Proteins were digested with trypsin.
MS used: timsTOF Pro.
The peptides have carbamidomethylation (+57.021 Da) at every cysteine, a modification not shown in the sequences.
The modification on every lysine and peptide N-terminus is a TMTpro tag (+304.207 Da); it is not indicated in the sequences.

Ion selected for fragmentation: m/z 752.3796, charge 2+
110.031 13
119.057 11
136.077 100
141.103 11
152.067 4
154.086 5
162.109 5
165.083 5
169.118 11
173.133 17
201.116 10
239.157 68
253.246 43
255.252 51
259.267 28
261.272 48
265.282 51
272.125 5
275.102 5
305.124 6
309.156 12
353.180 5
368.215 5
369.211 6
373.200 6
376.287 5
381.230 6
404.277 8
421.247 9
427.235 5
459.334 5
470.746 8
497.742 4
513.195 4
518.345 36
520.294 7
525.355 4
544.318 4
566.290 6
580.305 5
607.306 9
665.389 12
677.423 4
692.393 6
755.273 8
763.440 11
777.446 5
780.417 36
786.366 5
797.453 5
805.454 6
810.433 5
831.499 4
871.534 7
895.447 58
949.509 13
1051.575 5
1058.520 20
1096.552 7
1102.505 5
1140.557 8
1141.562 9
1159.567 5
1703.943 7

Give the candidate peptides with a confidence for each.
VNFDDYTVNL
Probability: 90%

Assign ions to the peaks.
404.28 b1; 665.39 b3; 780.42 b4; 895.45 b5; 1058.52 b6; 1159.57 b7; 1141.56 b7-H2O; 376.29 a1; 136.08 immonium Y

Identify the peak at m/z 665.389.
m/z 665.389 is identified as b3, representing the first 3 residues (VNF), charge 1+.